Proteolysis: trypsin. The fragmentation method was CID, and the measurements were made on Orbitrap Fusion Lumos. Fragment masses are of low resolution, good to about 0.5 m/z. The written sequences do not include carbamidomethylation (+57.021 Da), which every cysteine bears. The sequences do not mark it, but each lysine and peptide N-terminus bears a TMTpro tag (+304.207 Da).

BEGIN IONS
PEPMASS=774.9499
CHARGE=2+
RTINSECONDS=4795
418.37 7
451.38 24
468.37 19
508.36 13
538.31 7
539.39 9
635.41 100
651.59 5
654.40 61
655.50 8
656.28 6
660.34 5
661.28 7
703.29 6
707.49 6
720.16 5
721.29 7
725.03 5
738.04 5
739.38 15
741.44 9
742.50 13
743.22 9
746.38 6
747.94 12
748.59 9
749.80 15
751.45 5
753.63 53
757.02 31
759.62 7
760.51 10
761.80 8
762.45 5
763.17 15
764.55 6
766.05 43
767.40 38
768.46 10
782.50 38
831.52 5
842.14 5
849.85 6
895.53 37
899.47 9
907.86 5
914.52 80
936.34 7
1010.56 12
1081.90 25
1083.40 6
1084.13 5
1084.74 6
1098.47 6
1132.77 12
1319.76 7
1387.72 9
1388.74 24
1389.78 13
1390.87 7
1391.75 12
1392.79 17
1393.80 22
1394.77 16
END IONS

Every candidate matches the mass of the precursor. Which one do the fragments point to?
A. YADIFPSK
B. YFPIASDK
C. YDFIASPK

Candidate A.

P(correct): 0.99
Ions assigned:
- y1, 451.38
- b1, 468.37
- y2, 538.31
- b2, 539.39
- y3, 635.41
- b3, 654.40
- b3 isotope, 655.50
- y4-H2O, 764.55
- precursor-H2O 2+, 766.05
- b4, 767.40
- b4 isotope, 768.46
- y4, 782.50
- y5, 895.53
- b5, 914.52
- y6, 1010.56
- b7, 1098.47